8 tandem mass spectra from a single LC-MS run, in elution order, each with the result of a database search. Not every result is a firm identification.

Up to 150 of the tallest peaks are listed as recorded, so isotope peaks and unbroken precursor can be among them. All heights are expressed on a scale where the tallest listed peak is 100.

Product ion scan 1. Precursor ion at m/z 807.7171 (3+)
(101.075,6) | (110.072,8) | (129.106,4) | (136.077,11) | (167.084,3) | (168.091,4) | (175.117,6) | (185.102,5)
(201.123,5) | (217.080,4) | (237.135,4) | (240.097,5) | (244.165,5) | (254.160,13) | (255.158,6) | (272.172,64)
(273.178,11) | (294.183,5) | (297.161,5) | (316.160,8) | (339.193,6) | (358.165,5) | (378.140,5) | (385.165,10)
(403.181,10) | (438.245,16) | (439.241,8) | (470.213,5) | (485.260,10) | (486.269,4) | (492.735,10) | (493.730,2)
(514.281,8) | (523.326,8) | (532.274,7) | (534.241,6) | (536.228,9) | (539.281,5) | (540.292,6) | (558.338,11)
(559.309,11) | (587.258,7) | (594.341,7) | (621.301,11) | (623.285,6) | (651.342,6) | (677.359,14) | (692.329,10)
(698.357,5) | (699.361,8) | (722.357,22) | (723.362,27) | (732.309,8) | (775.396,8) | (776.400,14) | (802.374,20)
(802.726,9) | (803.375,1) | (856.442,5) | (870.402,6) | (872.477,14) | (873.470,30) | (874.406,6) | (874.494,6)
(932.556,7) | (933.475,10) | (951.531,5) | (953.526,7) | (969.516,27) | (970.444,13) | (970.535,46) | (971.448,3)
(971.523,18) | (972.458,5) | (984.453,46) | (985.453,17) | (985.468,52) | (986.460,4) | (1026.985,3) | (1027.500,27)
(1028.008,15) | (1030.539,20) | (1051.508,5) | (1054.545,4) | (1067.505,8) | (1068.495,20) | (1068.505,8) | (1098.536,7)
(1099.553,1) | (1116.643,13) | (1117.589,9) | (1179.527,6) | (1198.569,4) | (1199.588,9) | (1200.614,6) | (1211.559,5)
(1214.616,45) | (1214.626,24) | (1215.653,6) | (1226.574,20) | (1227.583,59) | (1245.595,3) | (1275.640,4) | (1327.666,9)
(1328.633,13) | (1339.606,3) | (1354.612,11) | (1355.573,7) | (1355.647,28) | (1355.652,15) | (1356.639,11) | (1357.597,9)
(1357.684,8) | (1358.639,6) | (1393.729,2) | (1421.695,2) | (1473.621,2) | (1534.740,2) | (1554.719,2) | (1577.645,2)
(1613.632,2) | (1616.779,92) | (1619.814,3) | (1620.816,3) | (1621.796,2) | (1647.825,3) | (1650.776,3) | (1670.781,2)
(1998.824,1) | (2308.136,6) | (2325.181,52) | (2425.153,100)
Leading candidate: PRPAAGGDFDIEQPPVHTPS(ph)PR, fairly high
Intensity explained: 22% | Cleavages seen: 10 of 21 | Measured neutral mass: 2420.129 Da | Residues the ladder does not order: P1-R2, P3-D8, F9-D10, I11-E12, P15-V16, H17-T18, P19-S20
Ion assignments: 110.07 imm(H), 175.12 y1, 237.14 b2-NH3, 254.16 b2, 272.17 y2, 273.18 y2 iso1, 294.18 int(PPV), 438.25 y4-H3PO4, 485.26 y9-H3PO4 2+, 492.74 b10 2+, 536.23 y4, 722.36 b8, 872.48 y8-H3PO4, 969.52 y9-H3PO4, 970.44 y8, 971.45 y8 iso1, 984.45 b10, 985.45 b10 iso1, 986.46 b10 iso2, 1067.51 y9, 1068.51 y9 iso1, 1226.57 b12, 1354.61 b13, 1619.81 a16, 1620.82 a16 iso1, 1647.83 b16

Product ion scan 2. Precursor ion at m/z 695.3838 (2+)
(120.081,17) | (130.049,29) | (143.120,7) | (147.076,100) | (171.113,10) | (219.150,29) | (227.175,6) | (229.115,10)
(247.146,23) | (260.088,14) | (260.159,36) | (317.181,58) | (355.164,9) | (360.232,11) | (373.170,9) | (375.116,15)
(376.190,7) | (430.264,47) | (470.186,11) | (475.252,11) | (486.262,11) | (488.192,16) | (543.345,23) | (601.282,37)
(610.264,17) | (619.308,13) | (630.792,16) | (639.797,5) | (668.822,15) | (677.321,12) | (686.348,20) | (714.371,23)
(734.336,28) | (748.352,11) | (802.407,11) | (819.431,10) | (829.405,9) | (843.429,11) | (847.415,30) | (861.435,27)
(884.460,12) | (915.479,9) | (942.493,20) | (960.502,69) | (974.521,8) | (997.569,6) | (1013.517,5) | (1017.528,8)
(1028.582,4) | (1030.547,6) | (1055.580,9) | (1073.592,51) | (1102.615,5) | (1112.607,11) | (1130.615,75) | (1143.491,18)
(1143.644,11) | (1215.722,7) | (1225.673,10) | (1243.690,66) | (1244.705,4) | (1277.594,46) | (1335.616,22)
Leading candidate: VFLDSGDLLLGLQ, high
Intensity explained: 66% | Cleavages seen: 10 of 12 | Measured neutral mass: 1388.753 Da | Residues the ladder does not order: V1-F2, S5-G6
Ion assignments: 120.08 imm(F), 130.05 y1-NH3, 147.08 y1, 171.11 int(LG), 219.15 a2, 227.18 int(LL), 247.15 b2, 260.09 int(DSG), 260.16 y2, 317.18 y3, 360.23 b3, 373.17 int(LDSG), 375.12 int(DSGD), 430.26 y4, 475.25 b4, 543.35 y5, 619.31 b6, 734.34 b7, 829.41 b8-H2O, 847.42 b8, 942.49 b9-H2O, 960.50 b9, 1013.52 y10-NH3, 1030.55 y10, 1055.58 b10-H2O, 1073.59 b10, 1102.62 a11, 1112.61 b11-H2O, 1130.62 b11, 1143.64 y11, 1225.67 b12-H2O, 1243.69 b12

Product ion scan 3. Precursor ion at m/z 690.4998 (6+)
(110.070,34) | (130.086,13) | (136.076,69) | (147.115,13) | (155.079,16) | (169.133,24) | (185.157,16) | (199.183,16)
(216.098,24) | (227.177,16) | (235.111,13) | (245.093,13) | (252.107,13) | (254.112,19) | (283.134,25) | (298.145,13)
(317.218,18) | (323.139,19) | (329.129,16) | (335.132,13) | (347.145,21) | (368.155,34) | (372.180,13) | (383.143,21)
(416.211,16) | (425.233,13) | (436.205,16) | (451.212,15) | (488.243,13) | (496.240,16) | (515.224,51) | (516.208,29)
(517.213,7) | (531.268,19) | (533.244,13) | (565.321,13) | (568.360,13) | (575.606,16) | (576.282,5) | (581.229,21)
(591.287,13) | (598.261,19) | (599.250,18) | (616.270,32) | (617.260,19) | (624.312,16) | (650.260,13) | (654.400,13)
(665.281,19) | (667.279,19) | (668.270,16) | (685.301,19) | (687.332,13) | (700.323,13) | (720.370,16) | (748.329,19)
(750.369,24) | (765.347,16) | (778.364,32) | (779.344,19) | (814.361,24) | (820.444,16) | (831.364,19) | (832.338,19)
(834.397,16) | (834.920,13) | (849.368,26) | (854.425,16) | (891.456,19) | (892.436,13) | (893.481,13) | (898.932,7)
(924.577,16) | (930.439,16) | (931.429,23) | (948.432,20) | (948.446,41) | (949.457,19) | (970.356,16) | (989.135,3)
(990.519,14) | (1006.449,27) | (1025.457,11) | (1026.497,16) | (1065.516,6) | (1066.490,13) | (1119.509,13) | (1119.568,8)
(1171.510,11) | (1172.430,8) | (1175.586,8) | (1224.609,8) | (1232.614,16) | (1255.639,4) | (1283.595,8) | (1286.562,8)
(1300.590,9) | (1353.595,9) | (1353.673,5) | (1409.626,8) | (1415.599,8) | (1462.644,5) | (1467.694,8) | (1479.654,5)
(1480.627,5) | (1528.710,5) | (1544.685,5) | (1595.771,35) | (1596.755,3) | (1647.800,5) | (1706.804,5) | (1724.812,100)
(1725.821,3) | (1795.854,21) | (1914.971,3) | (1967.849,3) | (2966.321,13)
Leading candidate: EAANFTSQVIIMNHPGQIGNGYAPVLDC(gsh)HTSHIAVK, very low
Measured neutral mass: 4136.955 Da
Ion assignments: 110.07 imm(H), 130.09 y1-NH3, 136.08 imm(Y), 147.12 y1, 254.11 b3-H2O, 317.22 y3, 368.16 b4-H2O, 515.22 b5-H2O, 516.21 b5-NH3, 517.21 b5-NH3 iso1, 533.24 b5, 575.61 y13 3+, 616.27 b6-H2O, 617.26 b6-NH3, 654.40 y6, 831.36 b8-H2O, 832.34 b8-NH3, 849.37 b8, 930.44 b9-H2O, 931.43 b9-NH3, 948.45 b9, 949.46 b9 iso1, 1026.50 y26 3+, 1065.52 y17 2+, 1300.59 y9, 1353.67 b26-NH3 2+, 1415.60 y10, 1528.71 y11, 1595.77 y27 2+, 1706.80 y13-H2O, 1724.81 y13, 1725.82 y13 iso1, 1795.85 y14

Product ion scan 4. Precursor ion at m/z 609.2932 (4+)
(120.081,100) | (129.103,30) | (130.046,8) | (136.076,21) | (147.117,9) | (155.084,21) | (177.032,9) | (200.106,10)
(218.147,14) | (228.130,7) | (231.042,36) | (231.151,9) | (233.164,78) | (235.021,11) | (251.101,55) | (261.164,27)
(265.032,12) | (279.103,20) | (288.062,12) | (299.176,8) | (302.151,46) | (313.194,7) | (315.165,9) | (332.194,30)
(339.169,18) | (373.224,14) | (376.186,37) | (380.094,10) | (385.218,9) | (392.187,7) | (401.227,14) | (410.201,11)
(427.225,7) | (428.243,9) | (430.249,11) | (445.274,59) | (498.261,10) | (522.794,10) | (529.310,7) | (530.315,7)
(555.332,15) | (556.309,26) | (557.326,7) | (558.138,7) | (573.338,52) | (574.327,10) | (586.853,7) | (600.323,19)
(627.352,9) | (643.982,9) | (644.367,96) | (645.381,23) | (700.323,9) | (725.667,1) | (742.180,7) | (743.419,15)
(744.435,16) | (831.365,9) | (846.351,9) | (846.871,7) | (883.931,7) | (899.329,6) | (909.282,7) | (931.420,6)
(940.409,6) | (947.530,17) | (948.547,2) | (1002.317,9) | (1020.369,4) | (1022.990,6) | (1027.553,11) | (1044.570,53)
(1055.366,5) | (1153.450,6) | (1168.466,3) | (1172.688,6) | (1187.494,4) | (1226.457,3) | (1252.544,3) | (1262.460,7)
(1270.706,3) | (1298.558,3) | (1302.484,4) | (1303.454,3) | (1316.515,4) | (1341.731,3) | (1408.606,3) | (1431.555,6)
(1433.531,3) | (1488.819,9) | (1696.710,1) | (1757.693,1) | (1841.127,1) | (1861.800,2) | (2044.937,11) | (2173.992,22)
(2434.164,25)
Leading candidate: FLDYC(gsh)DSLKPGFVAQLNAK, medium
Measured neutral mass: 2433.144 Da
Ion assignments: 120.08 imm(F), 129.10 y1-H2O, 136.08 imm(Y), 218.15 y2, 233.16 a2, 261.16 b2, 302.15 int(PGF), 315.17 y3-NH3, 332.19 y3, 376.19 b3, 428.24 y4-NH3, 445.27 y4, 522.79 y10 2+, 556.31 y5-NH3, 573.34 y5, 586.85 y11 2+, 627.35 y6-NH3, 644.37 y6, 846.35 b12 2+, 931.42 b14 2+, 947.53 y9, 1027.55 y10-NH3, 1044.57 y10, 1172.69 y11, 1262.46 b8, 1861.80 b14, 2173.99 y17

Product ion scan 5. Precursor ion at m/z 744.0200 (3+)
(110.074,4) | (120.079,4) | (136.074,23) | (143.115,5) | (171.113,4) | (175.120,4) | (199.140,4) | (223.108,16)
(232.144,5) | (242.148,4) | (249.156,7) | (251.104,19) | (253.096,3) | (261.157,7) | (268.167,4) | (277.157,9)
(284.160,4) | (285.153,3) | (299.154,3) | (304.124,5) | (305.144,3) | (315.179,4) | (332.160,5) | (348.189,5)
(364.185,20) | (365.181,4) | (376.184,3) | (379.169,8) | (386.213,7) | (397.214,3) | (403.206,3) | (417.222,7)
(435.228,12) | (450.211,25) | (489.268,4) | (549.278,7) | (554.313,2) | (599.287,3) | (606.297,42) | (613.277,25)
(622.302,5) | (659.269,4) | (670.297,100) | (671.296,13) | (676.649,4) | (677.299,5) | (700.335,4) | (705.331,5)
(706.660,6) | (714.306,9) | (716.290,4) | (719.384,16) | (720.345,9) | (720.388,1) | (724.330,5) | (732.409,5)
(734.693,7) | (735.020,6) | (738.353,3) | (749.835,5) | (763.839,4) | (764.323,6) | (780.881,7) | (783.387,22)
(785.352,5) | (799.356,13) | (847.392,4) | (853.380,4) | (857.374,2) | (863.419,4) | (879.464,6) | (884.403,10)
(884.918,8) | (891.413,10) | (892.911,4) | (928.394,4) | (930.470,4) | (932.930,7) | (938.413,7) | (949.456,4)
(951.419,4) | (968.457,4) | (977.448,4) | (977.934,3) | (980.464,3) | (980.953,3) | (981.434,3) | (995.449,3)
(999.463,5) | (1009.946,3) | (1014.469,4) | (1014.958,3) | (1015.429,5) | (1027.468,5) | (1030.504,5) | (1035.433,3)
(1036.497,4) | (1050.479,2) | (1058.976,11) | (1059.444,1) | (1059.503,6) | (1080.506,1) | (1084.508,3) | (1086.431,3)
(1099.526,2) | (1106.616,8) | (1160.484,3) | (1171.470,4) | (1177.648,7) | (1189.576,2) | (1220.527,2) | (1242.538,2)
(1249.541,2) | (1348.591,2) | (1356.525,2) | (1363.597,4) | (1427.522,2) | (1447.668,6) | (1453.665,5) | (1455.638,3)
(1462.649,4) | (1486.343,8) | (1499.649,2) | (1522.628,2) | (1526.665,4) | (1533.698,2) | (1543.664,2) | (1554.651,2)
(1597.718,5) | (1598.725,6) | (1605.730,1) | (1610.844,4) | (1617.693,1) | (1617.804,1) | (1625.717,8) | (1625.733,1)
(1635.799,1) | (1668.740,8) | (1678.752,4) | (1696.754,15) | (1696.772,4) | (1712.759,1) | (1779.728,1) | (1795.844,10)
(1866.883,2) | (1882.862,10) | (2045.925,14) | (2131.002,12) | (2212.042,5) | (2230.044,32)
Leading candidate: not identified
Measured neutral mass: 2229.038 Da

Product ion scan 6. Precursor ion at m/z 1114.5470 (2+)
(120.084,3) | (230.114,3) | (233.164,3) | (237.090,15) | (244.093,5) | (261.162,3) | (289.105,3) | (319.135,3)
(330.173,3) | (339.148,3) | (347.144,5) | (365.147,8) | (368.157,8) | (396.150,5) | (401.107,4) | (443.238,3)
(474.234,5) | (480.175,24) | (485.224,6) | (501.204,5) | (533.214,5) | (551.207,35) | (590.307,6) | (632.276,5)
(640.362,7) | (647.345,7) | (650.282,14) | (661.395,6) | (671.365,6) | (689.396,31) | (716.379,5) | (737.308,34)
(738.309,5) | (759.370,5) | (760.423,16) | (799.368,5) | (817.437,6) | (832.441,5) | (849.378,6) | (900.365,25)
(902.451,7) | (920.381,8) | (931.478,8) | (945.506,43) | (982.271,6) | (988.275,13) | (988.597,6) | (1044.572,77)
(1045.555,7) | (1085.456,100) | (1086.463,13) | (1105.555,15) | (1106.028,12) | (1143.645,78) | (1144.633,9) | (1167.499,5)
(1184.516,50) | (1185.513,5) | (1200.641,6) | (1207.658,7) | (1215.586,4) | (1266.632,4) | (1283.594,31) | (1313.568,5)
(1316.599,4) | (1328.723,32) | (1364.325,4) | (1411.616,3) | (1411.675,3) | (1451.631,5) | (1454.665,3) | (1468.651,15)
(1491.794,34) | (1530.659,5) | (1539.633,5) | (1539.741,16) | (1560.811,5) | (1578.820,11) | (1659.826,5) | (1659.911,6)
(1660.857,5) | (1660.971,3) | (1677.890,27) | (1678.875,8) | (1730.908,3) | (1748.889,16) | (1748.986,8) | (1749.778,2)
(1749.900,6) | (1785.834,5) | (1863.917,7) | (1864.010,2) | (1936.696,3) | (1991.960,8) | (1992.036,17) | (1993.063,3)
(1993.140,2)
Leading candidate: IVTEFVAGQVVGQYSVADQAM(ox), high
Intensity explained: 77% | Cleavages seen: 16 of 20 | Measured neutral mass: 2227.079 Da | Residues the ladder does not order: I1-E4, A20-M21
Ion assignments: 237.09 y2, 244.09 int(DQ), 365.15 y3, 480.18 y4, 551.21 y5, 590.31 b5, 632.28 y6-H2O, 650.28 y6, 661.40 a6, 671.37 b6-H2O, 689.40 b6, 737.31 y7, 738.31 y7 iso1, 760.42 b7, 817.44 b8, 900.37 y8, 945.51 b9, 1044.57 b10, 1085.46 y10, 1086.46 y10 iso1, 1105.56 prec-H2O 2+, 1106.03 prec-NH3 2+, 1143.65 b11, 1167.50 y11-NH3, 1184.52 y11, 1185.51 y11 iso1, 1200.64 b12, 1283.59 y12, 1328.72 b13, 1411.68 y13, 1451.63 y14-NH3, 1468.65 y14, 1491.79 b14, 1539.74 y15, 1560.81 b15-H2O, 1578.82 b15, 1660.86 b16-NH3, 1677.89 b16, 1730.91 b17-H2O, 1748.89 b17, 1749.90 b17 iso1, 1785.83 y17, 1863.92 b18, 1992.04 b19

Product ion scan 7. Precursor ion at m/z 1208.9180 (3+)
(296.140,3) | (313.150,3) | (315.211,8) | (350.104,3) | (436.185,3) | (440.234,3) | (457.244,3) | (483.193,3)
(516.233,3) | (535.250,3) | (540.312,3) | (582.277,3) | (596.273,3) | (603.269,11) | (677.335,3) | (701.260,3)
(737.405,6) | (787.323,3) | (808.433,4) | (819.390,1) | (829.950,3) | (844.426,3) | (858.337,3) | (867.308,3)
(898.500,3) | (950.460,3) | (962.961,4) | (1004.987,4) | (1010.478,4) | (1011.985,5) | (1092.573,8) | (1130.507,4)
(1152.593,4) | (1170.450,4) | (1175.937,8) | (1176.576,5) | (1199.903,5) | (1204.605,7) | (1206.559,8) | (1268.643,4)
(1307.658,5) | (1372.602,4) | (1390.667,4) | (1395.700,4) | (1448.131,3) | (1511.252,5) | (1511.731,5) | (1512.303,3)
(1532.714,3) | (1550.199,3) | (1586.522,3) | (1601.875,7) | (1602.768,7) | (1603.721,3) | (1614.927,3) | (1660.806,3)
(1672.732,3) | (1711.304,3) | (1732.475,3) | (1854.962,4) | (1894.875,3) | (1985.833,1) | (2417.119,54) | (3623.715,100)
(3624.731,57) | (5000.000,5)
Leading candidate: APT(ph)PRPPPPASLQPDS(ph)PGVFFTNAAAAAPLGSAHR at M+1, fairly high
Intensity explained: 50% | Cleavages seen: 9 of 34 | Measured neutral mass: 3623.732 Da (M+1 peak) | Residues the ladder does not order: A1-T3, P4-R5, P6-Q13, P14-D15, P17-F21, T22-N23, P29-R35
Ion assignments: 350.10 b3, 603.27 b5, 737.41 y7, 808.43 y8, 962.96 b19-H3PO4 2+, 1092.57 y12, 1175.94 prec-H3PO4 3+, 1307.66 y14, 1390.67 b13, 1511.25 y30 2+, 1602.77 b15, 1854.96 y19, 3623.72 prec, 3624.73 prec iso1

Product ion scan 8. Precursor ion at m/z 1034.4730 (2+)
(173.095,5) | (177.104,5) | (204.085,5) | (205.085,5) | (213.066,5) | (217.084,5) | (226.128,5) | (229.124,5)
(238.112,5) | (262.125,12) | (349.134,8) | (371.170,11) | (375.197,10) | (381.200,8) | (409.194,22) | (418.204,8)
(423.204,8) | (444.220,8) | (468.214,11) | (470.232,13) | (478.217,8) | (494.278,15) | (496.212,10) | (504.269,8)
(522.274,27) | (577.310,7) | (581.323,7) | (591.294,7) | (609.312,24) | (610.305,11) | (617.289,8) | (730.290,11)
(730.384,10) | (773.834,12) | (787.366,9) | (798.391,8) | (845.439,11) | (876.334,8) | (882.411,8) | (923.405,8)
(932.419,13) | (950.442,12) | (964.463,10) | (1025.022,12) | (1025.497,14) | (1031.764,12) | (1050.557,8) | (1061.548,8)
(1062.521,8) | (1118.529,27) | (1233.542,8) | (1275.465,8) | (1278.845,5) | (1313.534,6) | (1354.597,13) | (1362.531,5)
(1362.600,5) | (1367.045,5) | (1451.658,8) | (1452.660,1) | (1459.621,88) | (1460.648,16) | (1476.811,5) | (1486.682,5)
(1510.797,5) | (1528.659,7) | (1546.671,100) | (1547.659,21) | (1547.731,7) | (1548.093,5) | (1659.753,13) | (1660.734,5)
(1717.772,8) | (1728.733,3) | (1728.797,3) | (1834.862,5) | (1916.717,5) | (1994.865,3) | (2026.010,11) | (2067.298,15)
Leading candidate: GFGFISPEDGSEDLFVHQS, high
Intensity explained: 52% | Cleavages seen: 13 of 18 | Measured neutral mass: 2066.931 Da | Residues the ladder does not order: G1-F2, G10-D13, Q18-S19
Ion assignments: 177.10 a2, 217.08 y2-NH3, 262.13 b3, 371.17 y3, 409.19 b4, 470.23 y4, 494.28 a5, 504.27 b5-H2O, 522.27 b5, 591.29 b6-H2O, 609.31 b6, 730.38 y6, 773.83 y14 2+, 923.41 y17-H2O 2+, 932.42 y17 2+, 950.44 b9, 1118.53 y10, 1233.54 y11, 1362.60 y12, 1451.66 b14, 1452.66 b14 iso1, 1459.62 y13, 1528.66 y14-H2O, 1546.67 y14, 1659.75 y15, 1834.86 b17

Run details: The sample: organism: Hordeum vulgare; strain: Golden Promise; material: embryo; extract: phosphopeptide enrichment (HAMMOC, titania). Cleaved with trypsin. MS/MS acquired on TripleTOF 5600.